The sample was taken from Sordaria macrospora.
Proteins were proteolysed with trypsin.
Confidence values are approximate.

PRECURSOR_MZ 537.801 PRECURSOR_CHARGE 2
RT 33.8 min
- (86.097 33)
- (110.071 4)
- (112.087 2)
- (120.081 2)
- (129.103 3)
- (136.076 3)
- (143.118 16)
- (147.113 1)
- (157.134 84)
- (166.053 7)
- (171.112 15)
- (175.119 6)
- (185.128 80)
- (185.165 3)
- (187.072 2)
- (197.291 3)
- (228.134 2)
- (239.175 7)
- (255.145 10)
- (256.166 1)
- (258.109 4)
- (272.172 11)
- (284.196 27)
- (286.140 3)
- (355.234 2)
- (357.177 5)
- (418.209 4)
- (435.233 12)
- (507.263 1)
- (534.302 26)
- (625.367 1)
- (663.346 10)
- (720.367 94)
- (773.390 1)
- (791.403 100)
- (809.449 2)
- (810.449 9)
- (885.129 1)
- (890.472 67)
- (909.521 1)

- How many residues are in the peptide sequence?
  11 residues long.

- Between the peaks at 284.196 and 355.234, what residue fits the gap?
  gap=71.038; residue=alanine (A); residue mass=71.037

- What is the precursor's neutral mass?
  From (m/z − 1.00728) × 2 we get 1073.587 Da.

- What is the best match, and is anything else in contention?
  {"LAVAGKGDSTR": "99%"}

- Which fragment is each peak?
  791.403 y8
720.367 y7
157.134 a2
185.128 b2
890.472 y9
86.097 immonium L/I
284.196 b3
143.118 internal AV-CO
171.112 internal AV
663.346 y6
175.119 y1
228.134 internal VAG
355.234 b4
112.087 immonium R-NH3
773.390 y8-H2O

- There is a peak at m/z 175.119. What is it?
  At m/z 175.119 the ion is y1, which denotes the last residue (R), charge 1+.

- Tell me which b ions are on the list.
  b2, b3 and b4.

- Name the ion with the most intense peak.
  The peak at m/z 791.403 is assigned to y8, which represents the last 8 residues (AGKGDSTR), charge 1+.